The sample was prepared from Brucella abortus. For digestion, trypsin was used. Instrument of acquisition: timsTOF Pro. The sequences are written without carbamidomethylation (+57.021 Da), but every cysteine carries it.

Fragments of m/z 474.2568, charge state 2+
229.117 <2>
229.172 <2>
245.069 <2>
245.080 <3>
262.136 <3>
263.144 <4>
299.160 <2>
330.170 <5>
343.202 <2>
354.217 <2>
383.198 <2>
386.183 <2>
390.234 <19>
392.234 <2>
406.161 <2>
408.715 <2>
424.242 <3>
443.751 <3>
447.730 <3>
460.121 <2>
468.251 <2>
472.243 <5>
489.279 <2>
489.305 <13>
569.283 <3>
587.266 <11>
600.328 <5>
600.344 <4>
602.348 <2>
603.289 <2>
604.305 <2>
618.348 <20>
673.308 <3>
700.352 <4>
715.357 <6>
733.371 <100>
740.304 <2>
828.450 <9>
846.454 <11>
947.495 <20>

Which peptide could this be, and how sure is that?
TLDEVKDK (high)

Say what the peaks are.
y2: 262.136
y3: 390.234
y4: 489.305
y5: 618.348
y6: 733.371
y7: 846.454
b3: 330.170
y5-H2O: 600.328
y6-H2O: 715.357
y7-H2O: 828.450
LD internal: 229.117
DEVK internal: 472.243

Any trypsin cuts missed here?
1: after K6.

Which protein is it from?
Parvulin-like PPIase (BruAb1_1145, Q57D00), residues 475 to 482.

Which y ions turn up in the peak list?
y2, y3, y4, y5, y6 and y7.